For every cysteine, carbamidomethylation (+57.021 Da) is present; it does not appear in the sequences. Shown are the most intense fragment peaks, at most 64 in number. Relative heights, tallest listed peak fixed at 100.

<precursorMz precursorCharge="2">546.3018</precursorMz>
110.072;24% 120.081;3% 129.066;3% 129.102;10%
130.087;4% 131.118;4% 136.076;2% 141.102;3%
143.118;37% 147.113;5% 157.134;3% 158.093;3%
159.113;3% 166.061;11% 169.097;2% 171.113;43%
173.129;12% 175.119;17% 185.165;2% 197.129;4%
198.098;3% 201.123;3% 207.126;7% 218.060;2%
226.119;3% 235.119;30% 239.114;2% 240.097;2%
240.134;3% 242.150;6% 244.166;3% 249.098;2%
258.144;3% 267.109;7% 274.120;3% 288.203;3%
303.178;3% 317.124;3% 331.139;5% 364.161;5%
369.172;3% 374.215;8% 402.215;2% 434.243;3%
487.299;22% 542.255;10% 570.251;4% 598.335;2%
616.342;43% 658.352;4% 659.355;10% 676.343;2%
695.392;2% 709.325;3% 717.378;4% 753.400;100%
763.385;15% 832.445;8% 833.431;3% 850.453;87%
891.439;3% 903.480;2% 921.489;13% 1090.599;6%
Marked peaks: imm(H) = 110.072, internal AP-CO = 141.102, a2 = 143.118, y1-NH3 = 158.093, internal AP = 169.097, b2 = 171.113, y1 = 175.119, internal PH-CO = 207.126, internal PH = 235.119, internal HE-CO = 239.114, b3 = 242.150, internal HE-H2O = 249.098, internal HE = 267.109, y2 = 303.178, internal PHE = 364.161, y3 = 374.215, y4 = 487.299, y5-H2O = 598.335, y5 = 616.342, internal PHELAQ = 676.343, y6 = 753.400, y7-H2O = 832.445, y7-NH3 = 833.431, y7 = 850.453, y8-H2O = 903.480, y8 = 921.489
Candidate: GLAPHELAQR
Estimated confidence: very strong, 99%
Formula: C47H78N16O14; Monoisotopic mass: 1090.5883 Da; Mass error: +0.6 ppm; Explained intensity: 74%; Backbone bonds with an ion: 8 of 9; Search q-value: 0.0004; Neutral mass: 1090.589 Da

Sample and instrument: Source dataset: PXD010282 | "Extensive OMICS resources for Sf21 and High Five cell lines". Organisms in this study: Spodoptera frugiperda and Trichoplusia ni. The sample: strain: Sf21; material: cells; extract: tryptic peptides, high pH reversed-phase prefractionated; method: MaxQuant Andromeda peak list, HCD FTMS. Enzymatic digestion was performed using trypsin. The peak lists were processed by MaxQuant, which moves fragments of known charge to their 1+ m/z.